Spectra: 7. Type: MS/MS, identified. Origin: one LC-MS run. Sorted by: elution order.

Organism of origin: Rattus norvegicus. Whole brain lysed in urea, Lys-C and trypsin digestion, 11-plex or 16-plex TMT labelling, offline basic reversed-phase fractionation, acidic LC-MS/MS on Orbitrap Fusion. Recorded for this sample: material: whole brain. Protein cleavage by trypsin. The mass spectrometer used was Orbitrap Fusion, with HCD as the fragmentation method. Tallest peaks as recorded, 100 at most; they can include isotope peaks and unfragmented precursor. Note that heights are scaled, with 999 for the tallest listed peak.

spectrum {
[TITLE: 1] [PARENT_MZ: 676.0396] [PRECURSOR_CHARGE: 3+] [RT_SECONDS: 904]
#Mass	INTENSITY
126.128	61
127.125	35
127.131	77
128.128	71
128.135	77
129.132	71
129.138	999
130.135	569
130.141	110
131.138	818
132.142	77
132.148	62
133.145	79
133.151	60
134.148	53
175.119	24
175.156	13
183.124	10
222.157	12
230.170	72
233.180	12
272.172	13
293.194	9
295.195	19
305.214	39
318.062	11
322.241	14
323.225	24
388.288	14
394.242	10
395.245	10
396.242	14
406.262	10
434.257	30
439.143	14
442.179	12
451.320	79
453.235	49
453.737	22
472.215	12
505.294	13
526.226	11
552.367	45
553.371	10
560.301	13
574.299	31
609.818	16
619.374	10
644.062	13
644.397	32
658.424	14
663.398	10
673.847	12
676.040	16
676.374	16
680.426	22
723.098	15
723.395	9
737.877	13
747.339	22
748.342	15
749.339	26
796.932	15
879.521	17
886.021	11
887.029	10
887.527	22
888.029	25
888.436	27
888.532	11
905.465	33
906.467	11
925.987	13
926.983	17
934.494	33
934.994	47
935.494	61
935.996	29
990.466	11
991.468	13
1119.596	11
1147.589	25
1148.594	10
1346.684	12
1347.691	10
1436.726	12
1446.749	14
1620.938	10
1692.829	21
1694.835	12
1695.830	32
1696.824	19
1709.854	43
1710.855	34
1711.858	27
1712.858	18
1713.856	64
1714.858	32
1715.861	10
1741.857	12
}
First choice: (tmtpro)-EAREDLEAQQTK(tmtpro)
Estimated confidence: confident
Assignments: tag reporter (126.128), tag reporter (127.125), tag reporter (127.131), tag reporter (128.128), tag reporter (128.135), tag reporter (129.132), tag reporter (129.138), tag reporter (130.135), tag reporter (130.141), tag reporter (131.138), tag reporter (132.142), tag reporter (132.148), tag reporter (133.145), tag reporter (133.151), tag reporter (134.148), tag ion (305.214), a1 (406.262), b1 (434.257), y1 (451.320), b5++ (453.235), b5++ isotope (453.737), internal-ARED (472.215), b2 (505.294), y2 (552.367), y2 isotope (553.371), b7++ (574.299), b8++ (609.818), y3-NH3 (663.398), b9++ (673.847), prec+++ (676.040), prec+++ isotope (676.374), y3 (680.426), b10++ (737.877), y11++ (796.932), y5 (879.521), b5-NH3 (888.436), b5 (905.465), b5 isotope (906.467), a7 (1119.596), b7 (1147.589), b7 isotope (1148.594), b9 (1346.684), b9 isotope (1347.691)

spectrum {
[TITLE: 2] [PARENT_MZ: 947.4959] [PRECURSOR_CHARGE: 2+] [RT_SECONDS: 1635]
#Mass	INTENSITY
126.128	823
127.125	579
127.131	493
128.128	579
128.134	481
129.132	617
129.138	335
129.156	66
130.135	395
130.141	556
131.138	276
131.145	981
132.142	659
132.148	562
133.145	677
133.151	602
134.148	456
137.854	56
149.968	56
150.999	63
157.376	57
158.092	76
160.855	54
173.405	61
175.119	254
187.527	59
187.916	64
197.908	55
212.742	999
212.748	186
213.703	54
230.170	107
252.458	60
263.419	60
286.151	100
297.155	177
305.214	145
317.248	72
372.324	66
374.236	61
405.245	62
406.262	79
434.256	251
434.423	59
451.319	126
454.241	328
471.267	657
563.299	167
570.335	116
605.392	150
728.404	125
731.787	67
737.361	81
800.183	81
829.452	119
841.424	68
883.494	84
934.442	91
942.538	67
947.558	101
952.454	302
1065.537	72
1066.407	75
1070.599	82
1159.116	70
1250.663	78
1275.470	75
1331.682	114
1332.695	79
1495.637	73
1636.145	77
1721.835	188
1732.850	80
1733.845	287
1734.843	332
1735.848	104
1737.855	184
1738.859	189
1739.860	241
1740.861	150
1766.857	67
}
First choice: (tmtpro)-EESSSQLTSAVPAQR
Estimated confidence: confident
Assignments: tag reporter (126.128), tag reporter (127.125), tag reporter (127.131), tag reporter (128.128), tag reporter (128.134), tag reporter (129.132), tag reporter (129.138), tag reporter (130.135), tag reporter (130.141), tag reporter (131.138), tag reporter (131.145), tag reporter (132.142), tag reporter (132.148), tag reporter (133.145), tag reporter (133.151), tag reporter (134.148), y1-NH3 (158.092), y1 (175.119), y2-NH3 (286.151), internal-PAQ (297.155), tag ion (305.214), a1 (406.262), b1 (434.256), y4-NH3 (454.241), y4 (471.267), b2 (563.299), y5 (570.335), y7 (728.404), b4 (737.361), y8 (829.452), b6-H2O (934.442), y9 (942.538), b6 (952.454), b7 (1065.537), y10 (1070.599), y13 (1331.682), y13 isotope (1332.695)

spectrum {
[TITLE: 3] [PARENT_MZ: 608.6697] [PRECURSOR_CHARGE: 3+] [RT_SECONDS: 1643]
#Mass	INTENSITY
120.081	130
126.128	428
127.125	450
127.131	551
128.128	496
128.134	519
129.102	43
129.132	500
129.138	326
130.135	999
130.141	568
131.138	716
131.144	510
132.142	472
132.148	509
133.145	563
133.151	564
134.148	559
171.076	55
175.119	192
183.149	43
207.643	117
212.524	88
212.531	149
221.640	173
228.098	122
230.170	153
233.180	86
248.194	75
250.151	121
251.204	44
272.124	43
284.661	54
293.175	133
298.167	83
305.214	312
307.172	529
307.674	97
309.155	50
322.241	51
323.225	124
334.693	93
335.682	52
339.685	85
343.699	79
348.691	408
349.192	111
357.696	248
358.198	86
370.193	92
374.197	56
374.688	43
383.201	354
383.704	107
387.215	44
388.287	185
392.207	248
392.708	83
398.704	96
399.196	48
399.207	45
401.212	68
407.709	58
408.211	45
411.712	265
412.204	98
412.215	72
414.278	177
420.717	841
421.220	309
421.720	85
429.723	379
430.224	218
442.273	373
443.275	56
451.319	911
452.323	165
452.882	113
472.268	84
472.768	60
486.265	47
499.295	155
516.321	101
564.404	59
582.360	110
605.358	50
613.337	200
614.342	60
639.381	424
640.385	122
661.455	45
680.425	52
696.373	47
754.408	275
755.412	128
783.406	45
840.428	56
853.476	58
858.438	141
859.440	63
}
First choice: (tmtpro)-HGNTSGLVDGMK(tmtpro)
Estimated confidence: confident
Assignments: tag reporter (126.128), tag reporter (127.125), tag reporter (127.131), tag reporter (128.128), tag reporter (128.134), tag reporter (129.132), tag reporter (129.138), tag reporter (130.135), tag reporter (130.141), tag reporter (131.138), tag reporter (131.144), tag reporter (132.142), tag reporter (132.148), tag reporter (133.145), tag reporter (133.151), tag reporter (134.148), b1++ (221.640), b2++ (250.151), internal-VDG (272.124), b3-H2O++ (298.167), tag ion (305.214), b3++ (307.172), b3++ isotope (307.674), b4-H2O++ (348.691), b4-H2O++ isotope (349.192), b4++ (357.696), b4++ isotope (358.198), b5-H2O++ (392.207), b5-H2O++ isotope (392.708), b5++ (401.212), a1 (414.278), b6-H2O++ (420.717), b6-H2O++ isotope (421.220), b6-H2O++ 2nd isotope (421.720), b6++ (429.723), b6++ isotope (430.224), b1 (442.273), b1 isotope (443.275), y1 (451.319), y1 isotope (452.323), b7++ (486.265), b2 (499.295), y2 (582.360), b3 (613.337), b3 isotope (614.342), y3 (639.381), y3 isotope (640.385), b4-H2O (696.373), y4 (754.408), y4 isotope (755.412), b5-H2O (783.406), b6-H2O (840.428), y5 (853.476), b6 (858.438), b6 isotope (859.440)

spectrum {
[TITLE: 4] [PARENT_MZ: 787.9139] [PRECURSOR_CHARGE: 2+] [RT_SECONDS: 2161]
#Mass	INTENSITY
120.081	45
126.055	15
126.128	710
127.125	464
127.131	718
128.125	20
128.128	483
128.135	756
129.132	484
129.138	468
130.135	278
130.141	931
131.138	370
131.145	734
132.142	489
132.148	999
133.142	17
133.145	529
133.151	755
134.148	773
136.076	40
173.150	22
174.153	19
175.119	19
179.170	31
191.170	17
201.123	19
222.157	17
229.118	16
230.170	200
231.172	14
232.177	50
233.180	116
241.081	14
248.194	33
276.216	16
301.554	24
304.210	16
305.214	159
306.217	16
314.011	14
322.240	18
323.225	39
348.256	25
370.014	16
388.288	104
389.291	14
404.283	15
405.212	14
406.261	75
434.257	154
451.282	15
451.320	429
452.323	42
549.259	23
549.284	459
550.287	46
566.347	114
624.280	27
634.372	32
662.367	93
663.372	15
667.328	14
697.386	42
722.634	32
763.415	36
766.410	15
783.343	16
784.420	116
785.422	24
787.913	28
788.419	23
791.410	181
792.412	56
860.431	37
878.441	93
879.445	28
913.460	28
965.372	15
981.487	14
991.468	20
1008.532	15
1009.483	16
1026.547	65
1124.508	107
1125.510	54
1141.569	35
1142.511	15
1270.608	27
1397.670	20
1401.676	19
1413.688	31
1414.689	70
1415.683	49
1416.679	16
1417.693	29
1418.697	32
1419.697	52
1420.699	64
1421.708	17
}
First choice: (tmtpro)-EDLESMDK(tmtpro)
Estimated confidence: confident
Assignments: tag reporter (126.128), tag reporter (127.125), tag reporter (127.131), tag reporter (128.125), tag reporter (128.128), tag reporter (128.135), tag reporter (129.132), tag reporter (129.138), tag reporter (130.135), tag reporter (130.141), tag reporter (131.138), tag reporter (131.145), tag reporter (132.142), tag reporter (132.148), tag reporter (133.142), tag reporter (133.145), tag reporter (133.151), tag reporter (134.148), internal-DL-CO (201.123), internal-DL (229.118), tag ion (305.214), tag ion isotope (306.217), a1 (406.261), b1 (434.257), y1 (451.320), y1 isotope (452.323), b2 (549.284), b2 isotope (550.287), y2 (566.347), a3 (634.372), b3 (662.367), b3 isotope (663.372), y3 (697.386), a4 (763.415), y4-H2O (766.410), y4 (784.420), y4 isotope (785.422), prec++ (787.913), prec++ isotope (788.419), b4 (791.410), b4 isotope (792.412), b5-H2O (860.431), b5 (878.441), b5 isotope (879.445), y5 (913.460), a6 (981.487), b6-H2O (991.468), y6-H2O (1008.532), b6 (1009.483), y6 (1026.547), b7 (1124.508), b7 isotope (1125.510), y7 (1141.569)

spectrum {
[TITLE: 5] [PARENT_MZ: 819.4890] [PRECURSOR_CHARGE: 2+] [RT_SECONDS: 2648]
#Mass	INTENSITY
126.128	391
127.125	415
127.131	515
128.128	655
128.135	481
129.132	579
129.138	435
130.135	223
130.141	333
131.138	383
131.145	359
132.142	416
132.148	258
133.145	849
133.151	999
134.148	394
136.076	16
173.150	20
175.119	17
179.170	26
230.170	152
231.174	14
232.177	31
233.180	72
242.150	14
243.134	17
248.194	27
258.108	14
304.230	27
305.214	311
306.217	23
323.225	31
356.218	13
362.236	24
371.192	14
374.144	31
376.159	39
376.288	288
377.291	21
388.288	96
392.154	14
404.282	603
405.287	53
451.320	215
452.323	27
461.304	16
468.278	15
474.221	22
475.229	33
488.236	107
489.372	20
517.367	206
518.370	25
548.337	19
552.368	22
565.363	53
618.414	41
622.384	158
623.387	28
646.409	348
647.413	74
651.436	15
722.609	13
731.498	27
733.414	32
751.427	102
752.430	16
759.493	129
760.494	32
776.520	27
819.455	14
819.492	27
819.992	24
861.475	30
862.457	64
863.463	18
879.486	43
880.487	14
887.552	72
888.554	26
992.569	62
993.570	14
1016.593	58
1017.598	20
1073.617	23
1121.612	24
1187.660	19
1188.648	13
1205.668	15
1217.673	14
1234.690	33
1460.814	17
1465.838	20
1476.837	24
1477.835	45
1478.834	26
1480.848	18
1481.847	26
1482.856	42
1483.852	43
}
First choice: (tmtpro)-VIEIQEGNK(tmtpro)
Estimated confidence: confident
Assignments: tag reporter (126.128), tag reporter (127.125), tag reporter (127.131), tag reporter (128.128), tag reporter (128.135), tag reporter (129.132), tag reporter (129.138), tag reporter (130.135), tag reporter (130.141), tag reporter (131.138), tag reporter (131.145), tag reporter (132.142), tag reporter (132.148), tag reporter (133.145), tag reporter (133.151), tag reporter (134.148), internal-IQ (242.150), internal-IE (243.134), internal-QE (258.108), tag ion (305.214), tag ion isotope (306.217), internal-IEI (356.218), internal-EIQ (371.192), a1 (376.288), a1 isotope (377.291), b1 (404.282), b1 isotope (405.287), y1 (451.320), y1 isotope (452.323), a2 (489.372), b2 (517.367), b2 isotope (518.370), y2-NH3 (548.337), y2 (565.363), a3 (618.414), y3 (622.384), y3 isotope (623.387), b3 (646.409), b3 isotope (647.413), a4 (731.498), y4-H2O (733.414), y4 (751.427), y4 isotope (752.430), b4 (759.493), b4 isotope (760.494), prec++ (819.492), prec++ isotope (819.992), y5-H2O (861.475), y5-NH3 (862.457), y5-NH3 isotope (863.463), y5 (879.486), y5 isotope (880.487), b5 (887.552), b5 isotope (888.554), y6 (992.569), y6 isotope (993.570), b6 (1016.593), b6 isotope (1017.598), b7 (1073.617), y7 (1121.612), b8 (1187.660), y8-NH3 (1217.673), y8 (1234.690)

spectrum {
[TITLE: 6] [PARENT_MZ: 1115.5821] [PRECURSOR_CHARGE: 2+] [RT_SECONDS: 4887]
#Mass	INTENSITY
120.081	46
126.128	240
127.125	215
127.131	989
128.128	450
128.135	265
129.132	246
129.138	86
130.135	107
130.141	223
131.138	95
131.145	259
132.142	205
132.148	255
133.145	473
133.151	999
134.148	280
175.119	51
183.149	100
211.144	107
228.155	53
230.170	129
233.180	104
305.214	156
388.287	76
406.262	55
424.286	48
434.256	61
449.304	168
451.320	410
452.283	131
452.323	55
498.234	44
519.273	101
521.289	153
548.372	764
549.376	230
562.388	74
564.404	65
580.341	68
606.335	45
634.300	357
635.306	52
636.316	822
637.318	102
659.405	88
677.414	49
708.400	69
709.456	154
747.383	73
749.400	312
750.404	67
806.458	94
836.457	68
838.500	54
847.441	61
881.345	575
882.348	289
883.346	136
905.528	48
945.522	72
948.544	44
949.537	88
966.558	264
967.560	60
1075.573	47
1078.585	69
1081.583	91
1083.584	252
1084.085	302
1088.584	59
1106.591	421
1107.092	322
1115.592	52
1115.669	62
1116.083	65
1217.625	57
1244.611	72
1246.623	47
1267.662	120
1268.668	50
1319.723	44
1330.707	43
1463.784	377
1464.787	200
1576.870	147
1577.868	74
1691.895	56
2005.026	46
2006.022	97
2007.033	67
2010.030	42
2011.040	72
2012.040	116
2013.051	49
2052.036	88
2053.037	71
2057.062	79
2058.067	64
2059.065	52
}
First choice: (tmtpro)-FQQQLEQLSAM(ox)GFLNR
Estimated confidence: probable
Assignments: Imm-F (120.081), tag reporter (126.128), tag reporter (127.125), tag reporter (127.131), tag reporter (128.128), tag reporter (128.135), tag reporter (129.132), tag reporter (129.138), tag reporter (130.135), tag reporter (130.141), tag reporter (131.138), tag reporter (131.145), tag reporter (132.142), tag reporter (132.148), tag reporter (133.145), tag reporter (133.151), tag reporter (134.148), y1 (175.119), tag ion (305.214), a1 (424.286), b1 (452.283), b2 (580.341), y5 (606.335), b3 (708.400), b4 (836.457), y8-CH4SO (847.441), b5 (949.537), b6 (1078.585), prec-CH4SO++ (1083.584), prec-CH4SO++ isotope (1084.085), y10-CH4SO (1088.584), y11-CH4SO (1217.625), b8 (1319.723), y12-CH4SO (1330.707)

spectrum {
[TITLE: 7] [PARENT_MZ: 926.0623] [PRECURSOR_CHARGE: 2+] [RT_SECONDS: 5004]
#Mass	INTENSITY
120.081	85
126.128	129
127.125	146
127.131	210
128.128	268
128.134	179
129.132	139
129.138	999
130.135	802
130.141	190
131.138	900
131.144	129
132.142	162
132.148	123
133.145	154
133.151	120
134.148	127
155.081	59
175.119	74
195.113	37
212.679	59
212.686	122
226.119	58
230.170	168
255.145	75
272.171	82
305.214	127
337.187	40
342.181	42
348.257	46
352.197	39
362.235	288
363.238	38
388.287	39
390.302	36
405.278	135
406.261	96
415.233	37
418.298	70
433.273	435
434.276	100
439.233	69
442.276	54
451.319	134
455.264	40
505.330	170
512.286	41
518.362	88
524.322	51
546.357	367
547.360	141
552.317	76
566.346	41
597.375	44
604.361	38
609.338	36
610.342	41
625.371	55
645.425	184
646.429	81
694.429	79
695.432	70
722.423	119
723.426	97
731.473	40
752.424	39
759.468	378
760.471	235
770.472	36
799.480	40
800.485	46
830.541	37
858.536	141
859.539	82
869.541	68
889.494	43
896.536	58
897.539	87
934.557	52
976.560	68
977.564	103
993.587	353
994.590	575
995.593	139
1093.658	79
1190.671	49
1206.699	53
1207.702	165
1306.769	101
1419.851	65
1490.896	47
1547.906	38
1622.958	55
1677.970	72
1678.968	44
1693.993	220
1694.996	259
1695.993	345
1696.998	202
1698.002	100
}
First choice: (tmtpro)-GALVNVPPPFLGLPR
Estimated confidence: confident
Assignments: Imm-F (120.081), tag reporter (126.128), tag reporter (127.125), tag reporter (127.131), tag reporter (128.128), tag reporter (128.134), tag reporter (129.132), tag reporter (129.138), tag reporter (130.135), tag reporter (130.141), tag reporter (131.138), tag reporter (131.144), tag reporter (132.142), tag reporter (132.148), tag reporter (133.145), tag reporter (133.151), tag reporter (134.148), y1 (175.119), y2-NH3 (255.145), y2 (272.171), tag ion (305.214), internal-PPF (342.181), b1 (362.235), b1 isotope (363.238), a2 (405.278), internal-PFLG (415.233), b2 (433.273), b2 isotope (434.276), internal-PPPF (439.233), y4 (442.276), internal-PPFL (455.264), internal-PPFLG (512.286), a3 (518.362), b3 (546.357), b3 isotope (547.360), internal-PPPFL (552.317), internal-PPPFLG (609.338), internal-PPFLGL (625.371), b4 (645.425), b4 isotope (646.429), a5 (731.473), b5 (759.468), b5 isotope (760.471), y7 (799.480), a6 (830.541), b6 (858.536), b6 isotope (859.539), y8 (896.536), y9-NH3 (976.560), y9 (993.587), y11 (1206.699)